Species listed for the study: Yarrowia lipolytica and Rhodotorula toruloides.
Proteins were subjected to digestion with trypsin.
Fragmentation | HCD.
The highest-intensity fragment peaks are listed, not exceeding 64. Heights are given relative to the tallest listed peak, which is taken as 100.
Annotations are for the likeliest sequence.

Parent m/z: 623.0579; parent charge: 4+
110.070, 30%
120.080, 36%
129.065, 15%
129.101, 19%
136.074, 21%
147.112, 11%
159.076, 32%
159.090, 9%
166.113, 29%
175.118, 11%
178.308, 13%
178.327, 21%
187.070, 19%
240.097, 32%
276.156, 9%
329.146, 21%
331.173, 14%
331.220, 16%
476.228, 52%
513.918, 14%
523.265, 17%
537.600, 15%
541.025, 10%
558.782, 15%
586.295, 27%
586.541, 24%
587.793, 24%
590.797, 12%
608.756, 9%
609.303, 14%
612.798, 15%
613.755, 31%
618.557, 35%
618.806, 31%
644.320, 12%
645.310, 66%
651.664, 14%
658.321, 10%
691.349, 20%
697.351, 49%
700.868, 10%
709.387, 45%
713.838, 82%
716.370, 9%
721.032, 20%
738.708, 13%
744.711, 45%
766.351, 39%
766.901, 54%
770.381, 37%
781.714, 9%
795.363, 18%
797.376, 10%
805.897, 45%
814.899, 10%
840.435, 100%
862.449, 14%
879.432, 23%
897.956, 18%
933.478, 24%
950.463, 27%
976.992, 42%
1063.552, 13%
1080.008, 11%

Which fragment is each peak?
175.12 (y1); 331.22 (y2); 166.11 (y2++); 331.17 (y5++); 587.79 (y10++); 645.31 (y11++); 713.84 (y12++); 476.23 (y12+++); 770.38 (y13++); 513.92 (y13+++); 805.90 (y14++); 537.60 (y14+++); 862.45 (y15++); 897.96 (y16++); 933.48 (y17++); 976.99 (y18++); 651.66 (y18+++); 697.35 (y19+++); 721.03 (y20+++); 541.03 (y20++++); 744.71 (y21+++); 558.78 (y21++++); 590.80 (y22++++); 329.15 (b3); 766.35 (b8); 879.43 (b9); 950.46 (b10); 1063.55 (b11); 658.32 (b13++); 814.90 (b16++); 1080.01 (b21++); 644.32 (y5-NH3); 797.38 (y14-NH3++); 240.10 (b2-H2O); 618.56 (precursor-H2O++++); 618.81 (precursor-NH3++++); 159.08 (internal SA); 110.07 (imm H)

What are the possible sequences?
(+42.01)-SQAAHSAAIALHDLEAAENTDRR
Reliability: 0.99
Could also be: none